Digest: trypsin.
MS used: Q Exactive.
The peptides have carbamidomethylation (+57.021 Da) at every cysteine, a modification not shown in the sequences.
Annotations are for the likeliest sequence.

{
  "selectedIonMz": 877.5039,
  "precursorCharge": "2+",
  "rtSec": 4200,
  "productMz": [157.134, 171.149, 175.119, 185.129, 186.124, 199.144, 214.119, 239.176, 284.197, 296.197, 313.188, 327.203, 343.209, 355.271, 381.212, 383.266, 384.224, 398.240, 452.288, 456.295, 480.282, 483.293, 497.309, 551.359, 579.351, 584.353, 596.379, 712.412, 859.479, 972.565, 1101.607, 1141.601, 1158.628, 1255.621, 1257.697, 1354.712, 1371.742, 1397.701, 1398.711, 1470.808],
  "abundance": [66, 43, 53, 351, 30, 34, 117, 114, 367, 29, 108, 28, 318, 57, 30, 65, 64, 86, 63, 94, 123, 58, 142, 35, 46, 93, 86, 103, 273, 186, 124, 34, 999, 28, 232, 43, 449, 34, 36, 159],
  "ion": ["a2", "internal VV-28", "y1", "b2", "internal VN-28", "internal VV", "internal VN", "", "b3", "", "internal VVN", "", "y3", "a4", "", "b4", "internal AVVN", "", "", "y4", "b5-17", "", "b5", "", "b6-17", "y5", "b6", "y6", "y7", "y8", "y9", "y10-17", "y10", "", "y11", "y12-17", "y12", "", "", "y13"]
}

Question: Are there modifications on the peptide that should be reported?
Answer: None to report.

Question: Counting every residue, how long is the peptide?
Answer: 16 residues.

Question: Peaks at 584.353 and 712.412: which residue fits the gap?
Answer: Gap 128.059: glutamine (Q), residue mass 128.059.

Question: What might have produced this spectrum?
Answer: IAVVNVGEIFQQLPAR
P(correct): 0.99

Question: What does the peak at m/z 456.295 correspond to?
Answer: The peak at m/z 456.295 is assigned to y4, which represents the last 4 residues (LPAR), charge 1+.

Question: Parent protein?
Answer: Chaperone protein Skp (skp, Q7N8N8), residues 26 to 41.

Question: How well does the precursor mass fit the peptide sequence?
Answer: m/z (calc) = 877.5016; error = +2.6 ppm.